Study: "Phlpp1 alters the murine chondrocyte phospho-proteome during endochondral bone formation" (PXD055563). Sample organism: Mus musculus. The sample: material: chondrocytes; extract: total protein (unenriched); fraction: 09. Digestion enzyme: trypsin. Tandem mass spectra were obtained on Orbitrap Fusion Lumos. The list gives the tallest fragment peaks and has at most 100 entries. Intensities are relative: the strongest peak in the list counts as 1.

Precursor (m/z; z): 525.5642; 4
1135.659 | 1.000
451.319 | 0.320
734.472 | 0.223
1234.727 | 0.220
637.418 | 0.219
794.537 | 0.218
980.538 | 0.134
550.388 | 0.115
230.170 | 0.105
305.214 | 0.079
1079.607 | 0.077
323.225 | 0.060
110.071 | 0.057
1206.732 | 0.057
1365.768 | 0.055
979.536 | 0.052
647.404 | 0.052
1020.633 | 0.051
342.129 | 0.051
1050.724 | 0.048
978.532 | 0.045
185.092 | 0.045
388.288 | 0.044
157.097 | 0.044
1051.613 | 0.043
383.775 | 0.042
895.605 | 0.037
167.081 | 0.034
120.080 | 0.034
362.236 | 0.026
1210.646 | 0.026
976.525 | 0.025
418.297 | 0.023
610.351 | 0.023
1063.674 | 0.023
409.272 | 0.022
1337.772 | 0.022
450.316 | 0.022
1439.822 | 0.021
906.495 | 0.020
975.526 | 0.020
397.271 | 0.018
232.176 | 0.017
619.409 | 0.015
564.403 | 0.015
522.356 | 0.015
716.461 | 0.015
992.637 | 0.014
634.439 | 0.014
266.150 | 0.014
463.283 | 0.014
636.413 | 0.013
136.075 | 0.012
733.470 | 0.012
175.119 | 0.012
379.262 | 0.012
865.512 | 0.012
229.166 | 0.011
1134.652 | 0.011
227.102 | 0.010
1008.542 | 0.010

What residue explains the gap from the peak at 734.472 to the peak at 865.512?
Between the peaks lies a gap of 131.040, matching methionine (M), for which the residue mass is 131.040.

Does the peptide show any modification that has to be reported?
Yes, the peptide is modified: a TMTpro tag on the N-terminus, a TMTpro tag on K2 and a TMTpro tag on K11.

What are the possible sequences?
* [TMTpro]-GK[TMTpro]PEDVMPSVK[TMTpro] | 99%

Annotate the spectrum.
[(157.10, "internal-PS-CO"), (167.08, "internal-PS-H2O"), (185.09, "internal-PS"), (227.10, "internal-PE"), (305.21, "whole tag"), (342.13, "internal-PED"), (362.24, "b1"), (451.32, "y1"), (550.39, "y2"), (619.41, "y3-H2O"), (637.42, "y3"), (716.46, "y4-H2O"), (734.47, "y4"), (794.54, "b2"), (865.51, "y5"), (992.64, "a4"), (1020.63, "b4"), (1079.61, "y7"), (1135.66, "b5"), (1206.73, "a6"), (1234.73, "b6"), (1337.77, "a7"), (1365.77, "b7")]

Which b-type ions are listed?
b1, b2, b4, b5, b6 and b7.